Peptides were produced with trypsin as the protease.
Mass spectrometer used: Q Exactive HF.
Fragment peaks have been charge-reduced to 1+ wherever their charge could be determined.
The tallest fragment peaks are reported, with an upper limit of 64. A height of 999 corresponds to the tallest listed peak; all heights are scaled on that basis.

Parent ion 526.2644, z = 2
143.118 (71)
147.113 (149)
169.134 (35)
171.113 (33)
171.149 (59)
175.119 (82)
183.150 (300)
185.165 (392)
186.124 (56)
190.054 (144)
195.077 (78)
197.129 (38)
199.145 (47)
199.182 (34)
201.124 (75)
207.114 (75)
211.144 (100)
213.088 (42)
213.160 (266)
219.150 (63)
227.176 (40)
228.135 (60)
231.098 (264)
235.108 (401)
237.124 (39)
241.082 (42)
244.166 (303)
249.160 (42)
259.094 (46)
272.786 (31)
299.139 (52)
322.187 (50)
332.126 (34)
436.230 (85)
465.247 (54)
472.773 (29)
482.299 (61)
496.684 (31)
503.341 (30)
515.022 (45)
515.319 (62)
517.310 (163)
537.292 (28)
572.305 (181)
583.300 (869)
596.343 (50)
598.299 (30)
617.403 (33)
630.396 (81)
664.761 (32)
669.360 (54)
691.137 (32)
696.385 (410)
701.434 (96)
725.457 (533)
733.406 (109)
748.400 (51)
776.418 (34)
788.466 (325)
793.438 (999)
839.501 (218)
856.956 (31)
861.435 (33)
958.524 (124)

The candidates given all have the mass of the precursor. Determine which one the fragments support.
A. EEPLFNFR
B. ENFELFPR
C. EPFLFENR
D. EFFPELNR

A = EEPLFNFR.

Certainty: very strong
Peak annotations: {"y1": 175.119, "y2": 322.187, "y3": 436.230, "y4": 583.300, "y5": 696.385, "y6": 793.438, "b2": 259.094, "y6-NH3": 776.418, "b2-H2O": 241.082, "a2": 231.098}